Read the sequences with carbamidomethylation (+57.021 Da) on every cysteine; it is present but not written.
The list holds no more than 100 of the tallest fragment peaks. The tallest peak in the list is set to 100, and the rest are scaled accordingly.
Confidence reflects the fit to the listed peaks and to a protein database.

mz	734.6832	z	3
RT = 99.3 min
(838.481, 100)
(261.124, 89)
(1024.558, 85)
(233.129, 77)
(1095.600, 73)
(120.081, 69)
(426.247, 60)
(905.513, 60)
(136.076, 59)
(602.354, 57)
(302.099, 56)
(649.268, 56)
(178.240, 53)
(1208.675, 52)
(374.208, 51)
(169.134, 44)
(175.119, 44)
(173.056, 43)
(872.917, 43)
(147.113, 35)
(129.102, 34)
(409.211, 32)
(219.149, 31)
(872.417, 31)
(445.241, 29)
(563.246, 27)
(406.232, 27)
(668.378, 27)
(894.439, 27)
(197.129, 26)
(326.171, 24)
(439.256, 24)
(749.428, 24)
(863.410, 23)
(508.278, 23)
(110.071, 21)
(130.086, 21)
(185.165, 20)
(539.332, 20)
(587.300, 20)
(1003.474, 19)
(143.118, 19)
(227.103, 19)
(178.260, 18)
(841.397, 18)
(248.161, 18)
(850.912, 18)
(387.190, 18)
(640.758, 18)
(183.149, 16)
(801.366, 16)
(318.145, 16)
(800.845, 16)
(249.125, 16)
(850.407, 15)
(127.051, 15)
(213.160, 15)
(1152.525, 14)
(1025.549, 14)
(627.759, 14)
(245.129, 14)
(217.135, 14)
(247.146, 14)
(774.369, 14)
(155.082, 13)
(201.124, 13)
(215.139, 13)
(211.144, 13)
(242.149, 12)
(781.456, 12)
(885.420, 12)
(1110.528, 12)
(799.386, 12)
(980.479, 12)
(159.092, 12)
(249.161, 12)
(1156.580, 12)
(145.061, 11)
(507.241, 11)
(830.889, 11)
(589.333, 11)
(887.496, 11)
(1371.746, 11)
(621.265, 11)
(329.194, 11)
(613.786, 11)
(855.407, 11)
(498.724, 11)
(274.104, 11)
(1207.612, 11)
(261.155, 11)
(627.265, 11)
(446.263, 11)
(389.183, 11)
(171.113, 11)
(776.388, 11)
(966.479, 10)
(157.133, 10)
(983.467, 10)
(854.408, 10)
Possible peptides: {"GDELPVSTFTPDGVFPVGTTK, carrying a potassium ion in place of a proton (+37.956 Da) at an undetermined site": "90%"}
Measured neutral mass: 2201.028 Da
Annotated peaks: 147.113 is y1; 248.161 is y2; 406.232 is y4; 602.354 is y6; 749.428 is y7; 905.513 is y9; 894.439 is y17²⁺; 173.056 is b2; 302.099 is b3; 799.386 is b8; 129.102 is y1-H2O; 130.086 is y1-NH3; 887.496 is y9-H2O; 145.061 is a2; 274.104 is a3; 120.081 is immonium F

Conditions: Sample source (organism): Moorella thermoacetica ATCC 39073. Sample details: strain: ATCC 39073. Digestion enzyme: trypsin. Run on Orbitrap Fusion Lumos, fragmented with HCD.